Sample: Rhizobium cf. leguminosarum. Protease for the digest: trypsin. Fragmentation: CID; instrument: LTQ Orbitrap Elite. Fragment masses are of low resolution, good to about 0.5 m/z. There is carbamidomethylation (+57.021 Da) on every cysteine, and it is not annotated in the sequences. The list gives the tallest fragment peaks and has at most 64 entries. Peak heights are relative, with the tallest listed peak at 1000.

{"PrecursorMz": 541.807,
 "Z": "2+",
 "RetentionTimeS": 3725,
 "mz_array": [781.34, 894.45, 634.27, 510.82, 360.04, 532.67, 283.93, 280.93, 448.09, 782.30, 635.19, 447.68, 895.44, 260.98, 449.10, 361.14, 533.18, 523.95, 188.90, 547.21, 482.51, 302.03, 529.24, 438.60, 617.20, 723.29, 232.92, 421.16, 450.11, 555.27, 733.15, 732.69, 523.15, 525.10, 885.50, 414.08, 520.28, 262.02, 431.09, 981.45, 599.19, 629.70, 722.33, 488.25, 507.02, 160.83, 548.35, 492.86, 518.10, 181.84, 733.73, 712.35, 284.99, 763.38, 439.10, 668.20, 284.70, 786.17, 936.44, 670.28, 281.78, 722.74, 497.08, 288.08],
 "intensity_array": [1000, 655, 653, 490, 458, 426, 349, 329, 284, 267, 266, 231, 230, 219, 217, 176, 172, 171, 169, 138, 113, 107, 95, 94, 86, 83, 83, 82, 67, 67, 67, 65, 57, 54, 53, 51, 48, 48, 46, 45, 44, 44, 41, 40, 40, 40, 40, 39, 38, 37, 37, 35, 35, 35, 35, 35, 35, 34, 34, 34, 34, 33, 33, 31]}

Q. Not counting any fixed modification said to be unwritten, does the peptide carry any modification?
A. No.

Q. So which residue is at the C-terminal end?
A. K, lysine.

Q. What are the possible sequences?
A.
- TSLFSVSTLK [99%]

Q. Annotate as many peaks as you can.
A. b2 at 188.90; b3 at 302.03; y3 at 361.14; a4 at 421.16; y8-H2O++ at 438.60; y8++ at 447.68; y4 at 448.09; b4 at 449.10; b4 13C at 450.11; b5-H2O at 518.10; y5-H2O at 529.24; parent-H2O++ at 532.67; y5 at 547.21; y5 13C at 548.35; b6-H2O or y6-NH3 at 617.20; y6 at 634.27; b7 at 722.33; y7-H2O at 763.38; y7 at 781.34; y7 13C at 782.30; y8 at 894.45; y8 13C at 895.44; b9 at 936.44; y9 at 981.45

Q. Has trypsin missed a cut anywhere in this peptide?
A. Missed cleavages: none.

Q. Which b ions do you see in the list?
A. b2, b3, b4, b7 and b9.

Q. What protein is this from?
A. non-specific protein-tyrosine kinase (HLI17_26515, A0A7Y2W7U8, Rhizobium laguerreae), residues 127 to 136.

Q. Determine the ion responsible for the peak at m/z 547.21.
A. The ion y5 gives the peak at m/z 547.21; it corresponds to the last 5 residues (VSTLK), charge 1+.